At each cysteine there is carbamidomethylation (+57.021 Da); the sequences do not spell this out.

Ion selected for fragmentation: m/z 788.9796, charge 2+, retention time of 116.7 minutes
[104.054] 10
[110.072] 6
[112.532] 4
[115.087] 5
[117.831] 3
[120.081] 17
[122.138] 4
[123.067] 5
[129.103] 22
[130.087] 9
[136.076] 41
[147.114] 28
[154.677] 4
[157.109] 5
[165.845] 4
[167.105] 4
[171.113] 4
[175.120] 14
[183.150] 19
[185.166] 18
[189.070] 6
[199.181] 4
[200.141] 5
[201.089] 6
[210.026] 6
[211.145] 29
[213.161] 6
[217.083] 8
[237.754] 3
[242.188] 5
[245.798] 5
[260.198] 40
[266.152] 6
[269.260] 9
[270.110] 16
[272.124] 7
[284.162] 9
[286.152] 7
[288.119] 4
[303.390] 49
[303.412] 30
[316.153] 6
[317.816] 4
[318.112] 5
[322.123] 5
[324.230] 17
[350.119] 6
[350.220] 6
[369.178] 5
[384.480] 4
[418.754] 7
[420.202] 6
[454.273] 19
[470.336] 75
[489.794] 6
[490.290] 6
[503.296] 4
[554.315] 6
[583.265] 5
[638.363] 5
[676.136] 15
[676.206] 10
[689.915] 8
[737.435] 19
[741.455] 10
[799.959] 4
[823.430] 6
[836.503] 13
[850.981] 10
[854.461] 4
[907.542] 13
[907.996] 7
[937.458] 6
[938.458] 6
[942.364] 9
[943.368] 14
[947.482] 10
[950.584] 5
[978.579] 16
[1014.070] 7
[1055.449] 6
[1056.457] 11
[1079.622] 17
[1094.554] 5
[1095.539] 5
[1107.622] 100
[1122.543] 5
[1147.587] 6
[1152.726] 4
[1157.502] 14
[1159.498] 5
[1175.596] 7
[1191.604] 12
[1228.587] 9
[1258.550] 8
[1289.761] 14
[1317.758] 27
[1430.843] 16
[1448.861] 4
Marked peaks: 129.10 (y1-H2O) | 130.09 (y1-NH3) | 147.11 (y1) | 242.19 (y2-H2O) | 260.20 (y2) | 272.12 (AAE internal) | 286.15 (b2) | 324.23 (PLL internal) | 369.18 (AAEP internal) | 418.75 (b8++) | 454.27 (b9++) | 470.34 (y4) | 489.79 (b10++) | 554.32 (b11++) | 638.36 (b6) | 737.44 (b7) | 741.46 (y7) | 836.50 (b8) | 907.54 (b9) | 950.58 (a10) | 978.58 (b10) | 1079.62 (a11) | 1107.62 (b11) | 1289.76 (a13) | 1317.76 (b13) | 1430.84 (b14)
Leading candidate: REPLAAVVAAEPLLK (confidence 0.99)
Modifications: none
Formula: C72H125N19O20
Precursor error: +6.2 ppm
Bonds covered: 9 of 14
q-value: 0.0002
Taxon: Drosophila melanogaster

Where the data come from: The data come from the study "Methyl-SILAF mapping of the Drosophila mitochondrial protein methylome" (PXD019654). organism=Drosophila melanogaster. The proteins were cleaved with trypsin. These are HCD spectra.